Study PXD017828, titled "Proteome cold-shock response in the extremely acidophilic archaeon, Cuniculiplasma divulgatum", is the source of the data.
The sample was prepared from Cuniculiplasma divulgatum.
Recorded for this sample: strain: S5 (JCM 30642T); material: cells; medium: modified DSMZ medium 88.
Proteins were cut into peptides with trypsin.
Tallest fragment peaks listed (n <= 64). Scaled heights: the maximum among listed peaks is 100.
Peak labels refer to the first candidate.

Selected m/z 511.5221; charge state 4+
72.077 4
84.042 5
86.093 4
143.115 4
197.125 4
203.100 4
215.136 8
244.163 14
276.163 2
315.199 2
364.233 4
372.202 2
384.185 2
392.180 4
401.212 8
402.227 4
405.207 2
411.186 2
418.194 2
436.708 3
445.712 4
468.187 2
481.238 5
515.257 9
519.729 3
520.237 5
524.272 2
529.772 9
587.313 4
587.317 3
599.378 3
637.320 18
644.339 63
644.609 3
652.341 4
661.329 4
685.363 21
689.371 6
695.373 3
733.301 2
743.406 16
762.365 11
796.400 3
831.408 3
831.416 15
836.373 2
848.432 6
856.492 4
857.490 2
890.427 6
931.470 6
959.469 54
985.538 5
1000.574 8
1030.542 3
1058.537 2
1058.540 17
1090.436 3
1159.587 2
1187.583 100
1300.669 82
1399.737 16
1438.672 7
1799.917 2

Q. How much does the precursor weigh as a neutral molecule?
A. Using (m/z − 1.00728) × 4, the mass is 2042.059 Da.

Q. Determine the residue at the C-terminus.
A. Lysine, i.e. K.

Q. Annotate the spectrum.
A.
ion	m/z
y2	244.163
y3	315.199
b3	364.233
y8^2	372.202
int(QSAP)	384.185
int(HNTD)	468.187
b9^2	529.772
y6	587.313
y7	644.339
y8	743.406
b7	831.408
y16-H2O^2	831.416
y9	856.492
y9 iso1	857.490
a8	931.470
b8	959.469
y10	985.538
a9	1030.542
b9	1058.537
a10	1159.587
b10	1187.583
b11	1300.669
b12	1399.737
b17	1799.917

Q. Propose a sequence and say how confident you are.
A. ILHHNTDQVELVGGQSAPK
How sure: high, 99%